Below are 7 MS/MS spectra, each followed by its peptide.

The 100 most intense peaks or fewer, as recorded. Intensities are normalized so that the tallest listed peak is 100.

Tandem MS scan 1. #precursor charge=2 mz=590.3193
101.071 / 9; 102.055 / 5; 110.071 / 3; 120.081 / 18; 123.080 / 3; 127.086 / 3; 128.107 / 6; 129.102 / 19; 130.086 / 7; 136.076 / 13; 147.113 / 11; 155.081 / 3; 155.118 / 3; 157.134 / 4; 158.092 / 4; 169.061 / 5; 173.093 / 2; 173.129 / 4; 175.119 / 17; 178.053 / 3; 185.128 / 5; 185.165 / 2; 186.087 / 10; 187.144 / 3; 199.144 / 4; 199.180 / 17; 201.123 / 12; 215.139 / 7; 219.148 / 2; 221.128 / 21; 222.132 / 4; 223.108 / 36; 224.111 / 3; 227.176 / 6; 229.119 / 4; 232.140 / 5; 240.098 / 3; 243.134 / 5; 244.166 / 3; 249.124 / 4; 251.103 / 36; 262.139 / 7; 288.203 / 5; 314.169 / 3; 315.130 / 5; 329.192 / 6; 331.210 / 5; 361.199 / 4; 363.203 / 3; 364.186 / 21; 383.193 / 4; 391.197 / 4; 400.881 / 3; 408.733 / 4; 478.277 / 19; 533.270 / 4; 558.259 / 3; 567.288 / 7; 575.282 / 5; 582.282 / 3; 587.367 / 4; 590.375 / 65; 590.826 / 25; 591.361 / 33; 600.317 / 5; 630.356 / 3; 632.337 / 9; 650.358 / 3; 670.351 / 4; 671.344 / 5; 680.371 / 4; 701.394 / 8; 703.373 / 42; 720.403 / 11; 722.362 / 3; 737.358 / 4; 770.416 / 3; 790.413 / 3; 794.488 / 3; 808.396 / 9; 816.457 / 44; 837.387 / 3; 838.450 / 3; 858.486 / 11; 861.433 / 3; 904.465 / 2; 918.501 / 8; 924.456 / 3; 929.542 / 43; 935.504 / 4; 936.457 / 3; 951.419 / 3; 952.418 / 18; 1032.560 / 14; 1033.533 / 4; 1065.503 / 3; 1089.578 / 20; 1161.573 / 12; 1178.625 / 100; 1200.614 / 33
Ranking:
- SYLIAVRDDK | 0.99
Mods: none | Monoisotopic mass: 1178.6295 Da | Share of listed intensity explained: 30% | Observed mass: 1178.624 Da
Ion assignments: 147.113 y1, 262.139 y2, 533.270 y4, 632.337 y5, 703.373 y6, 816.457 y7, 408.733 y7²⁺, 929.542 y8, 251.103 b2, 364.186 b3, 918.501 b8, 1033.533 b9, 129.102 y1-H2O, 130.086 y1-NH3, 223.108 a2, 136.076 imm(Y), 224.111 a2 isotope

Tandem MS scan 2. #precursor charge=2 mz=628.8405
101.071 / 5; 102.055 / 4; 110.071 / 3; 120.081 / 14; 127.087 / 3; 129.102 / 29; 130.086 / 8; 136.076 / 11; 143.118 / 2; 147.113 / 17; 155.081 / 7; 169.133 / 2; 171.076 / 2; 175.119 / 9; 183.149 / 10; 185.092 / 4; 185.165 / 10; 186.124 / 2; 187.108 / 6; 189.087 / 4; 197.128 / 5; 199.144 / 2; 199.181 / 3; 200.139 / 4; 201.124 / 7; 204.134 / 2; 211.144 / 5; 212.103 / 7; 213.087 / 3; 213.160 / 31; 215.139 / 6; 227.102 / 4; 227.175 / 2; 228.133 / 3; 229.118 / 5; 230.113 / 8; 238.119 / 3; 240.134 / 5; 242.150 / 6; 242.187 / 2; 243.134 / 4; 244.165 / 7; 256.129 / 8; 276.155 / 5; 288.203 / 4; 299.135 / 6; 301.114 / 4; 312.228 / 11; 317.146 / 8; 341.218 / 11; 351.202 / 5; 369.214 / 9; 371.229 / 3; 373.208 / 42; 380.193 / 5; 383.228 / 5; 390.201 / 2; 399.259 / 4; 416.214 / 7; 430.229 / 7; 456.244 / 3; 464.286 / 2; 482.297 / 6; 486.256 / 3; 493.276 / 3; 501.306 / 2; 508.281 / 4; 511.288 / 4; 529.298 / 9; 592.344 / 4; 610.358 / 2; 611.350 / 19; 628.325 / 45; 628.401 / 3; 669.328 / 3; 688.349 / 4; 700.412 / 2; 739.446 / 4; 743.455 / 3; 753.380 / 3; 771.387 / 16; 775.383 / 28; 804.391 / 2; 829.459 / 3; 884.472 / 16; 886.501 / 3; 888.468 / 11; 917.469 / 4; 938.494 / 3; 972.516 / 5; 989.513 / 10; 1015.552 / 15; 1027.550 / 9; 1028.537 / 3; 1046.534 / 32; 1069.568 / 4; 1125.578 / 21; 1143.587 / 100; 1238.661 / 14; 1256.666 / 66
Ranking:
- IPGTISSLDPEK | 0.99
Mods: none | Monoisotopic mass: 1255.6660 Da | Share of listed intensity explained: 50% | Observed mass: 1255.666 Da
Ion assignments: 147.113 y1, 276.155 y2, 373.208 y3, 688.349 y6, 775.383 y7, 888.468 y8, 989.513 y9, 1046.534 y10, 1143.587 y11, 211.144 b2, 369.214 b4, 482.297 b5, 884.472 b9, 129.102 y1-H2O, 130.086 y1-NH3, 486.256 y9-H2O²⁺, 1125.578 y11-H2O, 351.202 b4-H2O, 464.286 b5-H2O, 183.149 a2, 341.218 a4, 1256.666 precursor, 238.119 internal PGT-H2O, 256.129 internal PGT, 456.244 internal PGTIS, 102.055 imm(E)

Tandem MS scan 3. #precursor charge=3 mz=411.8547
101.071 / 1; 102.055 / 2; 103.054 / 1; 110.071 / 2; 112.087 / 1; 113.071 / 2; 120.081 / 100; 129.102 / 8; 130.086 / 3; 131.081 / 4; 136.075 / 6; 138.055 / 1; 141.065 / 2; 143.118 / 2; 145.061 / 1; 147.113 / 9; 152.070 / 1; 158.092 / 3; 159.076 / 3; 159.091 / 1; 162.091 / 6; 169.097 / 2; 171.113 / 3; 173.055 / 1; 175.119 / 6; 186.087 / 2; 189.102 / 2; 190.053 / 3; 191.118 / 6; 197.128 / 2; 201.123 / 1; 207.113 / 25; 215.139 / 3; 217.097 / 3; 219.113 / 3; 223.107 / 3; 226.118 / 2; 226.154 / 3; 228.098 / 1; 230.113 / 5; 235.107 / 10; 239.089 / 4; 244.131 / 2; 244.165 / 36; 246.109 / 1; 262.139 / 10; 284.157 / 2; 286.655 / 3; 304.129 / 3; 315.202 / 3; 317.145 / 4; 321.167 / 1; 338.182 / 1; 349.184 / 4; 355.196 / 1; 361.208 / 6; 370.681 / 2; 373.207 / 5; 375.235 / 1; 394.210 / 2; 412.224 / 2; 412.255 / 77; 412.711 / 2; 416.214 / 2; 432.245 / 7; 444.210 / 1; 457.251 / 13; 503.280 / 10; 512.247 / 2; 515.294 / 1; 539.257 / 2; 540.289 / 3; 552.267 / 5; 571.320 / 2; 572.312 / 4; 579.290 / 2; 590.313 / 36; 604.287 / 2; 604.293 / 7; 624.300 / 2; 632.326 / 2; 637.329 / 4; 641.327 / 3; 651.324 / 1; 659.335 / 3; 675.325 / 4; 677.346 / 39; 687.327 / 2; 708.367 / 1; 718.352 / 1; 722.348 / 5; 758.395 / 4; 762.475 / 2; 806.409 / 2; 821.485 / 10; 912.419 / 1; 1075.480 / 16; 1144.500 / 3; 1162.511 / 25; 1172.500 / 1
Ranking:
- ASYRDEYSSR | 0.90
Mods: none | Monoisotopic mass: 1232.5422 Da | Share of listed intensity explained: 12% | Observed mass: 1232.542 Da
Ion assignments: 175.119 y1, 349.184 y3, 512.247 y4, 912.419 y7, 1075.480 y8, 1162.511 y9, 159.076 b2, 158.092 y1-NH3, 1144.500 y9-H2O, 141.065 b2-H2O, 304.129 b3-H2O, 131.081 a2, 102.055 imm(E), 112.087 imm(R-NH3), 136.075 imm(Y)

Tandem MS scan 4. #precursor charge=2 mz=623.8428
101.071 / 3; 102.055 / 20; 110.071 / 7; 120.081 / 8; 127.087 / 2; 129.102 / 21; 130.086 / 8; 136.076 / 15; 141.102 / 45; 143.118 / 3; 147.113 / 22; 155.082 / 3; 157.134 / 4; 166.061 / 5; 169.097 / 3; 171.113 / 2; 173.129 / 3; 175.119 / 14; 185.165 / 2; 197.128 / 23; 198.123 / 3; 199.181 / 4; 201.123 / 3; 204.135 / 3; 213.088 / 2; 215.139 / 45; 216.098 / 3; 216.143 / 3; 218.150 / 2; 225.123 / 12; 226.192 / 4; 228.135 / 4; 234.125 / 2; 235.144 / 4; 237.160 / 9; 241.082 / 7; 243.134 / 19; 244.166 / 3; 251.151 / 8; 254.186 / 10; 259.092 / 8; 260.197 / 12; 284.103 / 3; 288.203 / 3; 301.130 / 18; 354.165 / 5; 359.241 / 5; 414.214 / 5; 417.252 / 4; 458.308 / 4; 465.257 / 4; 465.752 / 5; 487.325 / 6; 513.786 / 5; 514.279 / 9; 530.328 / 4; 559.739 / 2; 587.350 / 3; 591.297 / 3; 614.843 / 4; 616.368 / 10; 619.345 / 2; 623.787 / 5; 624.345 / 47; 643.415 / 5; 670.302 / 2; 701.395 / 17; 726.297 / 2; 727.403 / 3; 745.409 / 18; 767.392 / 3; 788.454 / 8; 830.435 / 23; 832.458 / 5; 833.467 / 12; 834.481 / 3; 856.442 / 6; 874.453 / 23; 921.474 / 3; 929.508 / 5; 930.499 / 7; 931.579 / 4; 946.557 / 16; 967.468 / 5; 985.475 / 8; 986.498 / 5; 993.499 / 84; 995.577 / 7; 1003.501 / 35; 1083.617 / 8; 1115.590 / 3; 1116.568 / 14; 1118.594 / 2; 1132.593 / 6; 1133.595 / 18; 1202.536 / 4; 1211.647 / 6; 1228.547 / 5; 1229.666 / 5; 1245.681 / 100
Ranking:
- YHLGLTGVTTGK | 0.90
Mods: none | Monoisotopic mass: 1245.6717 Da | Share of listed intensity explained: 14% | Observed mass: 1245.671 Da
Ion assignments: 147.113 y1, 204.135 y2, 833.467 y9, 946.557 y10, 1083.617 y11, 301.130 b2, 414.214 b3, 129.102 y1-H2O, 130.086 y1-NH3, 614.843 precursor-H2O²⁺, 110.071 imm(H), 136.076 imm(Y)

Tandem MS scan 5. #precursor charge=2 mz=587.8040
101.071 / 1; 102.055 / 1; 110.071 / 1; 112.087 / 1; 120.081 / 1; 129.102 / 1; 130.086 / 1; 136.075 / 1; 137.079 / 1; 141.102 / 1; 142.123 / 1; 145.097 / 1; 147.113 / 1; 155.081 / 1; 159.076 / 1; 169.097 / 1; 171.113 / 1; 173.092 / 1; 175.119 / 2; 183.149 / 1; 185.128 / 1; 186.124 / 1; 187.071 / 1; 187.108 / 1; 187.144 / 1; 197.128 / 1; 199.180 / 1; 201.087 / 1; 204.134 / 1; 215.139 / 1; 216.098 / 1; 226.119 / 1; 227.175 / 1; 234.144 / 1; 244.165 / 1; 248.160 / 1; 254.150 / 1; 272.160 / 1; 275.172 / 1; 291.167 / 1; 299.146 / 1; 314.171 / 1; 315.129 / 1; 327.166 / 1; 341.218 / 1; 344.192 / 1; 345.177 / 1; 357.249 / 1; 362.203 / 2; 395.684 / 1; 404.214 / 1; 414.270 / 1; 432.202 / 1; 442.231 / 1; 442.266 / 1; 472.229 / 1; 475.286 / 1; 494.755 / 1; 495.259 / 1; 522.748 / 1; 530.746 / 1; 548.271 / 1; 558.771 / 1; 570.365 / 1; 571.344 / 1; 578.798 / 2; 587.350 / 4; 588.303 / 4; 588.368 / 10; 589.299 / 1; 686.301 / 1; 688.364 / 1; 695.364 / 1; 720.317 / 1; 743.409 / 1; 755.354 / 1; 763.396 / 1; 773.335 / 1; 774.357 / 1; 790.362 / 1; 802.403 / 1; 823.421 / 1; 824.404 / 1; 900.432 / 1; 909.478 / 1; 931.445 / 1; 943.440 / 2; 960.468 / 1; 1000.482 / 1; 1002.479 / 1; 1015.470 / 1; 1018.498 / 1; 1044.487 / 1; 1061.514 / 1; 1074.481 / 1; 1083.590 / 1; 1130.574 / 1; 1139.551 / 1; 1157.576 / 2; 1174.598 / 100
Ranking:
- ITGLSDRPC[Carbamidomethyl]R | 0.90
Mods: carbamidomethylation on C9 | Monoisotopic mass: 1173.5924 Da | Share of listed intensity explained: 71% | Observed mass: 1173.593 Da
Ion assignments: 175.119 y1, 432.202 y3, 790.362 y6, 395.684 y6²⁺, 960.468 y8, 1061.514 y9, 215.139 b2, 272.160 b3, 743.409 b7, 1000.482 b9, 686.301 y5-NH3, 773.335 y6-NH3, 943.440 y8-NH3, 472.229 y8-NH3²⁺, 1044.487 y9-NH3, 522.748 y9-NH3²⁺, 197.128 b2-H2O, 254.150 b3-H2O, 823.421 b8-NH3, 187.144 a2, 244.165 a3, 578.798 precursor-H2O²⁺, 1174.598 precursor, 112.087 imm(R-NH3)

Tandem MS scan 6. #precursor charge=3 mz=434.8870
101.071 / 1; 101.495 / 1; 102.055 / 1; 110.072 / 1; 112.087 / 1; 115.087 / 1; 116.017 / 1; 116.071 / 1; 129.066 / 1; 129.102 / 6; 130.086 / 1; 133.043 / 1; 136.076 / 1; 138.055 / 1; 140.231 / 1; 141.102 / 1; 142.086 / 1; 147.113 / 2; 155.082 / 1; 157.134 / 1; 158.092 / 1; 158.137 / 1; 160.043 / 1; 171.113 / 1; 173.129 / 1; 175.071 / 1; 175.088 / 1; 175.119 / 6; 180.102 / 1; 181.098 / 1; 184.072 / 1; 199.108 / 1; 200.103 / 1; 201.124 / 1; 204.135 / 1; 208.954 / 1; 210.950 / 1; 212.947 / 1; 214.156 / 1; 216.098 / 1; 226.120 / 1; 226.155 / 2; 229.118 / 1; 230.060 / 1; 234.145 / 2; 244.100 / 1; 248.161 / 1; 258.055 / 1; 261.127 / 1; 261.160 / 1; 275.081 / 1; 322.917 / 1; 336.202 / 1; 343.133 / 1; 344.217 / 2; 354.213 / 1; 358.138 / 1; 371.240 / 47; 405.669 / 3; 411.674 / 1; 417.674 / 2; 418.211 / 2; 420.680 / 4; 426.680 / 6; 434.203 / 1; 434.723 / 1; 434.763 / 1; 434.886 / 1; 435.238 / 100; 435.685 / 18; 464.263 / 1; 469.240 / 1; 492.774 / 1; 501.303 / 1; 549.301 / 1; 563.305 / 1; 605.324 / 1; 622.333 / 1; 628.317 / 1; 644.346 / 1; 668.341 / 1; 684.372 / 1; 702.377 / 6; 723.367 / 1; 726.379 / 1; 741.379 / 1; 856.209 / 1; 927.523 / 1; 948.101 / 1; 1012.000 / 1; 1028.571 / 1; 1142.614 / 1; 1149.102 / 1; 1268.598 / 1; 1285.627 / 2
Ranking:
- C[Carbamidomethyl]NTPKPGSQVSK | 0.99
Mods: carbamidomethylation on C1 | Monoisotopic mass: 1301.6398 Da | Share of listed intensity explained: 11% | Observed mass: 1301.639 Da
Ion assignments: 147.113 y1, 234.145 y2, 605.324 y6, 702.377 y7, 927.523 y9, 464.263 y9²⁺, 1028.571 y10, 1142.614 y11, 275.081 b2, 129.102 y1-H2O, 130.086 y1-NH3, 684.372 y7-H2O, 258.055 b2-NH3, 133.043 a1, 434.886 precursor³⁺, 101.071 imm(Q)

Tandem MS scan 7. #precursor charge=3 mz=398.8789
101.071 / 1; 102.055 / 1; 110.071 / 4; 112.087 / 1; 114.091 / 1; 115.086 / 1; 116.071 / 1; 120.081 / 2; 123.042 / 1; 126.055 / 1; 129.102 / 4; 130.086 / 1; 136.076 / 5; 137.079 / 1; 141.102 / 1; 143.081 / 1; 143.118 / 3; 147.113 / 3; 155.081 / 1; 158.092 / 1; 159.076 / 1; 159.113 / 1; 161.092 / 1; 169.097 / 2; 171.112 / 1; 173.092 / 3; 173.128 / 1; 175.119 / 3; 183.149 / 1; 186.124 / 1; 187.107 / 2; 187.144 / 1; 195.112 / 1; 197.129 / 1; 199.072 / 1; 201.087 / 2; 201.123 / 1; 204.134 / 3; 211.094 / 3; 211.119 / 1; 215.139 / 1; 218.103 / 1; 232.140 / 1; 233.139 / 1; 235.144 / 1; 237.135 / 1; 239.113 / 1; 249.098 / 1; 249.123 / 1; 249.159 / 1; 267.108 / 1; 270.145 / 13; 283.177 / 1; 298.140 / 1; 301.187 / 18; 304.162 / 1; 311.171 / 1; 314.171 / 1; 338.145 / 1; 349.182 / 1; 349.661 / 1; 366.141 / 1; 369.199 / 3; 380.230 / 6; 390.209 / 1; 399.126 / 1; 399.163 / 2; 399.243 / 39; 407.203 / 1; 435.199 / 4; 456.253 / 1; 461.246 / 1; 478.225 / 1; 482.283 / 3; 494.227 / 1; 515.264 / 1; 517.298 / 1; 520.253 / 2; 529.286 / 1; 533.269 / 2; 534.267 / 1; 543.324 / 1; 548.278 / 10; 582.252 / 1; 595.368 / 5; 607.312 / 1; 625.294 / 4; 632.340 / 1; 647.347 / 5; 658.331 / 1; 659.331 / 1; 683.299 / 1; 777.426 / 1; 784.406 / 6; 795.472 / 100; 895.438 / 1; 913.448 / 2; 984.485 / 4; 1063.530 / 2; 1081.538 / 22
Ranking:
- IPAEHVSATNR | 0.99
Mods: none | Monoisotopic mass: 1193.6153 Da | Share of listed intensity explained: 20% | Observed mass: 1193.615 Da
Ion assignments: 175.119 y1, 390.209 y3, 461.246 y4, 784.406 y7, 913.448 y8, 984.485 y9, 1081.538 y10, 548.278 b5, 647.347 b6, 158.092 y1-NH3, 895.438 y8-H2O, 1063.530 y10-H2O, 183.149 a2, 298.140 internal PAE, 338.145 internal AEH, 435.199 internal PAEH, 534.267 internal PAEHV, 102.055 imm(E), 110.071 imm(H), 112.087 imm(R-NH3)

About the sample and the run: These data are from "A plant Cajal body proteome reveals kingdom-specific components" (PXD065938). The sample is from Nicotiana benthamiana. The enzyme used for digestion was trypsin. The peak lists were processed by MaxQuant, which moves fragments of known charge to their 1+ m/z.